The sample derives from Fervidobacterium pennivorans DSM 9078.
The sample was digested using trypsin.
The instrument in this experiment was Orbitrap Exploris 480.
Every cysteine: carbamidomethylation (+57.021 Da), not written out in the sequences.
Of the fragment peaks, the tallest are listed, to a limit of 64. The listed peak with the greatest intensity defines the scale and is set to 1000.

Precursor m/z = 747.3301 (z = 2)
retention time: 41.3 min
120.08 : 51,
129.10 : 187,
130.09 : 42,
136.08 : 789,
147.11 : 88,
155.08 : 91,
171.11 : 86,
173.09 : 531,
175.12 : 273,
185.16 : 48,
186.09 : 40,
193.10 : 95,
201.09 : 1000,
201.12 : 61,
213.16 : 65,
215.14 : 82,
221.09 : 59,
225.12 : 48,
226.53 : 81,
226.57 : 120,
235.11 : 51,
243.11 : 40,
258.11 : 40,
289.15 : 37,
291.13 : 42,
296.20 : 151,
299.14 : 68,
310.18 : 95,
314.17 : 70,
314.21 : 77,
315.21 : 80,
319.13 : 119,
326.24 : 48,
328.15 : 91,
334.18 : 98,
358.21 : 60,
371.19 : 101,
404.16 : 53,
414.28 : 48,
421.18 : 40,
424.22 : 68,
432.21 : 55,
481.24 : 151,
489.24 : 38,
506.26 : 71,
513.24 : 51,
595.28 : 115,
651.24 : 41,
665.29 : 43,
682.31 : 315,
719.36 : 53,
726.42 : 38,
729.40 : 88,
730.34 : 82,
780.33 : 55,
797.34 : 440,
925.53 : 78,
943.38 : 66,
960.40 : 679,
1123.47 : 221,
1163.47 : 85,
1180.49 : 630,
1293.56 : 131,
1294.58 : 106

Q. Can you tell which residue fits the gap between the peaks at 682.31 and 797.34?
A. Observed difference: 115.03. Matching residue: aspartate (D). Residue mass: 115.03.

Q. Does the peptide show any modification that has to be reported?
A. None.

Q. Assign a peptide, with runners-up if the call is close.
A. AELGYYDSNGNYK, 99%

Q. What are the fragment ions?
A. 129.10 is y1-H2O | 130.09 is y1-NH3 | 136.08 is imm(Y) | 147.11 is y1 | 171.11 is internal LG | 173.09 is a2 | 193.10 is internal GY-CO | 201.09 is b2 | 221.09 is internal GY | 310.18 is y2 | 314.17 is b3 | 334.18 is internal LGY | 371.19 is b4 | 424.22 is y3 | 481.24 is y4 | 595.28 is y5 | 665.29 is y6-NH3 | 682.31 is y6 | 797.34 is y7 | 943.38 is y8-NH3 | 960.40 is y8 | 1123.47 is y9 | 1163.47 is y10-NH3 | 1180.49 is y10